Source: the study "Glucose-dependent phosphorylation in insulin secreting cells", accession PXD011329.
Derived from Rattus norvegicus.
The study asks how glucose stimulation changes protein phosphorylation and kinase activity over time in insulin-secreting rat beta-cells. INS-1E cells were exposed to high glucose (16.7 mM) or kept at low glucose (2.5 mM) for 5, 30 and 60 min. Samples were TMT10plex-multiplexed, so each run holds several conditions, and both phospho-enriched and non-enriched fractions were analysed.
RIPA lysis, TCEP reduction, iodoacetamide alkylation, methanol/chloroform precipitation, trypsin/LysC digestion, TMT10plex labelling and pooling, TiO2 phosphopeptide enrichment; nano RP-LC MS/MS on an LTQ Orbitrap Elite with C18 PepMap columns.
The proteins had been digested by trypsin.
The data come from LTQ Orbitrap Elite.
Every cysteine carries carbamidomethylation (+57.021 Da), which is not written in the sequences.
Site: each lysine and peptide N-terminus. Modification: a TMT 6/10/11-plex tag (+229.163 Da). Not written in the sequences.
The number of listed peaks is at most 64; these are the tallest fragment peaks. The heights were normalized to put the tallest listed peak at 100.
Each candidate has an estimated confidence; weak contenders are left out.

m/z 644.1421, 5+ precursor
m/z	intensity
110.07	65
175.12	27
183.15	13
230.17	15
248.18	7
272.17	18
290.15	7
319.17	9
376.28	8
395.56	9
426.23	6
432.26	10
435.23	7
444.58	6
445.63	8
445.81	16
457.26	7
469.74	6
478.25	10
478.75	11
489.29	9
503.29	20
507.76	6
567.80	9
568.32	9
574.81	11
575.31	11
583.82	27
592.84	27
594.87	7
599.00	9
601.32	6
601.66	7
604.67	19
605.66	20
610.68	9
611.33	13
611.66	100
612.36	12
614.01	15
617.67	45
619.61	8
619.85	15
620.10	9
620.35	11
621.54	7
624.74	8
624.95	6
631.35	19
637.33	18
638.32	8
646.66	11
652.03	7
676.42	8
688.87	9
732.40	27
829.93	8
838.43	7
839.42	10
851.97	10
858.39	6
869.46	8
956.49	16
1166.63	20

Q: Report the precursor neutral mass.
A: A neutral mass of 3215.674 Da follows from (m/z − 1.00728) × 5.

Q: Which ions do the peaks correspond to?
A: y1+ +R at 175.12, y3+ +GS at 319.17, y4+ +I at 432.26, y5+ +A at 503.29, y6+ +Q at 631.35, y7+ +T at 732.40, y8+ +H at 869.46, y8++ at 435.23, y9+ +S at 956.49, y9++ at 478.75, y11+ +PI at 1166.63, y11++ at 583.82, b12+++ at 646.66, y8-H2O++ at 426.23, y9-H2O++ at 469.74, y11-H2O++ at 574.81, b6-H3PO4++ at 592.84, b11-H3PO4++ at 851.97, Imm-H at 110.07, whole tag at 230.17, y11-H2O++ 13C at 575.31

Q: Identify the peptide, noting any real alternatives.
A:
  EKDRQS[Phospho]PLHGNHIPISHTQAIGSR (firm)

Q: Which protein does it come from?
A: Glucocorticoid-induced transcript 1 protein (Glcci1, A0A0G2JU60), residues 240 to 263.

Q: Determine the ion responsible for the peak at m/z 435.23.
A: The peak at m/z 435.23 is the ion y8++, which here means the last 8 residues (HTQAIGSR), charge 2+.

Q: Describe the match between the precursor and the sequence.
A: Calculated m/z: 644.1417; error: +0.7 ppm.

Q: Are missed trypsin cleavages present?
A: 2 missed: after K2 and R4.